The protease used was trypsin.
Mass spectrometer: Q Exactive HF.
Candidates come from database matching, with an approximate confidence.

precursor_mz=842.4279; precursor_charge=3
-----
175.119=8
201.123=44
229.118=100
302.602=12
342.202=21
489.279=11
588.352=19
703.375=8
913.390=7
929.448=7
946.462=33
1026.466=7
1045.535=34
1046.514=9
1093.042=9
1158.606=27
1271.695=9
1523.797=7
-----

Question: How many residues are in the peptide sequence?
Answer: 23 amino acid residues.

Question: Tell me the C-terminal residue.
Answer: That is arginine (R).

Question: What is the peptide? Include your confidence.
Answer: VELAAQNEFDHLIVNEDVATAAR
Probability: 99%
Competing matches: n/a

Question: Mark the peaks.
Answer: 175.119 y1+ +R, 489.279 y5+, 588.352 y6+ +V, 703.375 y7+ +D, 946.462 y9+ +NE, 1045.535 y10+ +V, 1158.606 y11+ +I, 1271.695 y12+ +L, 1523.797 y14+ +DH, 229.118 b2+ +VE, 342.202 b3+ +L, 929.448 y9-NH3+, 201.123 a2+

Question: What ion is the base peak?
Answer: That peak, m/z 229.118, is b2+: the first 2 residues (VE), charge 1+.

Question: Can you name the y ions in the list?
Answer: y1, y5, y6, y7, y9, y10, y11, y12 and y14.

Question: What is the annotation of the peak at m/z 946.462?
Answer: m/z 946.462 corresponds to y9+, i.e. the last 9 residues (NEDVATAAR), charge 1+.